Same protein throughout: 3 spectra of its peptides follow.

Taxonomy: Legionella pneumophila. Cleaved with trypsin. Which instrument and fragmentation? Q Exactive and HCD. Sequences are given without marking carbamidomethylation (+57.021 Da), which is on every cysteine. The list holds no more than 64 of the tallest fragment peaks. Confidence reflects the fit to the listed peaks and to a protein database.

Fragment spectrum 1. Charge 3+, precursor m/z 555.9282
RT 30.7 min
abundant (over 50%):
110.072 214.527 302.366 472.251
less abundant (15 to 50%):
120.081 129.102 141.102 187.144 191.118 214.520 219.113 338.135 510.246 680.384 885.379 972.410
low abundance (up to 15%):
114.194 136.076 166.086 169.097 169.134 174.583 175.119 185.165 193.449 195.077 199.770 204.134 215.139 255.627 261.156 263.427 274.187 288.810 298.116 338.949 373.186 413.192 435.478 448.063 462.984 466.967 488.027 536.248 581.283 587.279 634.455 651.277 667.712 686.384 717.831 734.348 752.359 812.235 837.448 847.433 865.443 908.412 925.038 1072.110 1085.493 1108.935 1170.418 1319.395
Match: APGFAHLSSFDDM[+15.9949]VR - 99%
Peaks accounted for:
- y1, 175.119
- y2, 274.187
- y4, 536.248
- y5, 651.277
- y7, 885.379
- y8, 972.410
- y9, 1085.493
- b2, 169.097
- b4, 373.186
- b6, 581.283
- y5-CH4SO, 587.279
- y6-CH4SO, 734.348
- y8-CH4SO, 908.412
- a2, 141.102
- internal GFAH, 413.192
- internal PGFAH, 510.246
- H immonium, 110.072
- F immonium, 120.081
Further peaks fit a co-eluting peptide: LAEHVDSLITIPNNK (3+), giving y2 261.156, y4 472.251, y6 686.384, b7 752.359, b8 865.443

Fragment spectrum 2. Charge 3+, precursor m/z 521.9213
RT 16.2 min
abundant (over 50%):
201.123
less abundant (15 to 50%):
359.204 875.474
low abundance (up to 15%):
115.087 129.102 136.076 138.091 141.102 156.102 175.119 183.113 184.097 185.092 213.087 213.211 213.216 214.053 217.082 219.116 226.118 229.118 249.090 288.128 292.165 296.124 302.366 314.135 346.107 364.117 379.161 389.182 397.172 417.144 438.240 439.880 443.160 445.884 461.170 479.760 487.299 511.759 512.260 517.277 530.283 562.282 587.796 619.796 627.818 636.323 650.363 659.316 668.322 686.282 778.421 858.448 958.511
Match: DLPDTM[+15.9949]PQYKPSR - 99%
Peaks accounted for:
- y1, 175.119
- y3, 359.204
- y4, 487.299
- y5, 650.363
- y6, 778.421
- y7, 875.474
- y7^2, 438.240
- y8^2, 511.759
- y9^2, 562.282
- y10^2, 619.796
- y11^2, 668.322
- y11^3, 445.884
- b2, 229.118
- y7-NH3, 858.448
- y8-CH4SO, 958.511
- y8-CH4SO^2, 479.760
- y9-CH4SO^2, 530.283
- y10-CH4SO^2, 587.796
- y11-CH4SO^2, 636.323
- y11-H2O^2, 659.316
- a2, 201.123
- internal PS, 185.092
- internal PD, 213.087
- internal DT, 217.082
- internal PQ, 226.118
- internal TM[+15.9949], 249.090
- internal YK, 292.165
- internal PDT-H2O, 296.124
- internal PDT, 314.135
- internal DTM[+15.9949]-H2O, 346.107
- internal DTM[+15.9949], 364.117
- internal PQY, 389.182
- internal PDTM[+15.9949], 461.170
- internal PQYK, 517.277
- internal PDTM[+15.9949]PQ, 686.282
- Y immonium, 136.076
- y8^2+i, 512.260

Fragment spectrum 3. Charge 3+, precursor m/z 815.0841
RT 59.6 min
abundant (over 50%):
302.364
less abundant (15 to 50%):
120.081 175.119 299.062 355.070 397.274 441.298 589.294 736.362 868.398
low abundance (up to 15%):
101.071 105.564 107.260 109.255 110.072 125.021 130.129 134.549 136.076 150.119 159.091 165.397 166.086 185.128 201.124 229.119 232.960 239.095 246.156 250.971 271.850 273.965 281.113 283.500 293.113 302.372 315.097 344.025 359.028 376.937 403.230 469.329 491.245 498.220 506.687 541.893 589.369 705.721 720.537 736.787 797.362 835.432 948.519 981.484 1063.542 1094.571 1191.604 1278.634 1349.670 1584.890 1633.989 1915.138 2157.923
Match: GHM[+15.9949]LADGVAILASQDIVFGEIDR - 99%
Peaks accounted for:
- y1, 175.119
- y3, 403.230
- y5, 589.294
- y6, 736.362
- y7, 835.432
- y8, 948.519
- y9, 1063.542
- y10, 1191.604
- y11, 1278.634
- y12, 1349.670
- b8, 797.362
- b9, 868.398
- b10, 981.484
- b10^2, 491.245
- b11, 1094.571
- Q immonium, 101.071
- H immonium, 110.072
- F immonium, 120.081

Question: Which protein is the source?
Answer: NADH-quinone oxidoreductase subunit D (nuoD, Q5ZRU1).

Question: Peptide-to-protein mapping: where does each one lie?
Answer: DLPDTMPQYKPSR (162-174), APGFAHLSSFDDMVR (380-394), GHMLADGVAILASQDIVFGEIDR (395-417).

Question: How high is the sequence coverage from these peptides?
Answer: They cover 51 of 417 residues (12%).